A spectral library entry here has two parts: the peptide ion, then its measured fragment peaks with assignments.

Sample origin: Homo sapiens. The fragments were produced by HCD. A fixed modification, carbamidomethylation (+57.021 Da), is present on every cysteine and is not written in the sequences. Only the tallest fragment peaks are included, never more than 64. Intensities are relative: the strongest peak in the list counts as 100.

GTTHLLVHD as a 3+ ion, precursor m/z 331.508
110.071	100	imm(H)
113.071	12	?
122.071	6	?
131.081	19	a2
134.044	7	y1
138.066	5	?
141.066	3	b2-H2O
150.066	4	?
156.076	6	?
159.076	9	b2
161.578	3	?
166.060	7	?
166.097	2	?
167.093	10	?
176.092	6	?
178.060	3	?
178.133	3	?
193.108	5	?
195.087	22	?
199.180	5	internal LL-CO
204.076	4	?
209.139	3	internal VH-CO
211.118	3	internal TH-CO
220.107	6	?
221.102	7	internal TH-H2O
222.086	9	?
223.154	4	internal HL-CO
227.175	4	internal LL
237.134	21	internal VH
239.113	36	internal TH
251.150	10	internal HL
253.092	19	y2-H2O
271.102	82	y2
271.827	3	?
300.683	5	?
304.139	4	?
309.688	2	?
325.507	2	precursor-H2O^3+
333.164	7	?
334.187	3	internal THL-H2O
346.223	4	?
350.143	3	?
350.217	7	internal LVH
351.174	2	?
351.212	4	?
352.159	2	y3-H2O
352.196	15	internal THL
360.212	2	?
361.161	5	?
364.234	3	internal HLL
367.201	21	y6^2+
370.171	25	y3
379.174	6	b4-H2O
417.222	4	?
417.725	13	y7^2+
435.304	7	?
463.302	13	internal HLLV
465.283	8	internal THLL
483.254	16	y4
536.356	2	?
546.340	2	?
564.349	9	?
596.337	26	y5
605.338	2	b6-H2O
Confidence: high

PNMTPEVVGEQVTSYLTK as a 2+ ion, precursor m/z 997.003
129.103	4	y1-H2O
136.076	10	imm(Y)
147.113	5	y1
167.082	10	?
184.108	10	a2
199.108	9	internal TP
212.103	100	b2
227.103	15	internal PE
233.095	4	internal MT
246.091	6	internal NM
248.161	12	y2
249.161	6	internal YL-CO
250.119	4	?
277.156	3	internal YL
298.122	3	?
298.177	4	?
313.151	5	?
315.152	3	a3
326.171	18	internal PEV
329.128	4	internal NMT-H2O
343.144	45	b3
347.139	5	internal NMT
357.123	4	?
361.246	7	y3
394.124	3	?
397.247	3	?
399.170	10	?
400.167	6	?
409.155	8	?
414.199	3	internal VGEQ
416.197	9	a4
425.240	8	internal PEVV
426.181	24	b4-H2O
427.171	8	b4-NH3
444.192	43	b4
507.209	6	?
513.264	4	?
524.308	7	y4
611.339	9	y5
670.286	6	b6
712.392	13	y6
739.362	4	?
741.361	4	a7
751.347	5	b7-H2O
752.341	4	?
769.353	10	b7
775.409	5	y14^2+
811.459	7	y7
838.439	5	?
851.407	3	b8-NH3
868.429	7	b8
906.536	8	?
922.481	4	y8-NH3
939.505	9	y8
988.500	5	precursor-NH3^2+
1125.582	33	y10
1224.650	25	y11
1323.710	9	y12
1452.751	5	y13
1532.807	4	y14-NH3
1549.814	65	y14
1650.877	8	y15
1651.859	7	?
1781.898	4	y16
Confidence: high

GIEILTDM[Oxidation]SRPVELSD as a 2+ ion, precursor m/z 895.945
129.102	11	?
136.076	18	?
143.118	39	a2
147.112	6	?
171.113	52	b2
175.119	9	?
187.145	10	internal LT-CO
197.129	12	internal PV
200.140	5	?
201.124	13	internal LS
215.139	17	internal LT
221.077	27	y2
228.133	6	?
232.140	5	?
243.134	20	internal IE
244.093	10	?
249.160	10	?
272.160	5	a3
277.154	10	?
284.197	5	?
300.156	100	b3
326.170	17	internal PVE
358.133	6	?
368.219	11	?
385.245	16	a4
405.157	6	?
413.241	50	b4
439.255	11	internal PVEL
471.215	11	?
498.330	11	a5
526.320	12	b5
659.322	19	y6
690.345	6	?
730.350	5	?
759.340	6	?
775.369	13	?
777.388	13	b14-NH3^2+
804.383	18	?
815.424	12	y7
888.444	12	?
902.458	19	y8
903.454	40	?
932.418	14	?
985.490	10	y9-CH4SO
1016.536	21	?
1030.515	5	?
1045.508	10	?
1046.508	13	?
1049.501	11	y9
1050.500	12	y9 isotope
1068.563	11	b10-CH4SO
1100.532	10	?
1132.558	29	b10
1158.590	10	?
1164.512	22	y10
1165.532	18	?
1201.574	23	y11-CH4SO
1265.566	54	y11
1314.637	19	?
1315.658	15	?
1378.660	29	y12
1379.646	26	?
1457.730	12	b13
1571.816	5	?
Confidence: high

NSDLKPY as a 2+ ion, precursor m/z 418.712
110.072	1	?
112.040	1	?
115.051	5	?
115.087	2	?
116.071	1	?
129.066	7	?
129.103	73	?
136.077	12	imm(Y)
139.051	3	?
140.035	2	?
147.114	2	?
149.024	58	?
156.078	2	?
157.062	19	?
165.055	2	?
167.034	1	?
167.046	2	?
173.093	1	?
174.088	15	a2
175.072	1	internal SD-CO
175.119	2	?
182.082	6	y1
183.113	1	?
184.073	2	b2-H2O
185.057	11	b2-NH3
201.124	4	?
202.083	13	b2
203.068	3	internal SD
207.148	1	?
209.130	1	?
218.995	1	?
226.156	6	internal KP
233.131	1	?
235.035	2	?
242.188	10	internal LK
253.047	15	?
254.077	2	?
255.061	1	?
258.074	1	?
278.076	1	?
279.135	100	y2
282.073	2	?
283.058	1	?
299.101	2	b3-H2O
300.083	2	b3-NH3
317.110	1	b3
321.196	1	?
326.136	2	?
339.206	3	?
367.165	2	?
389.156	8	?
389.220	2	y3-H2O
391.198	2	?
407.231	18	y3
436.226	2	?
454.228	1	?
482.227	2	?
495.263	2	?
520.318	11	y4
579.283	4	?
635.346	2	y5
732.364	2	?
734.920	1	?
862.225	1	?
Confidence: high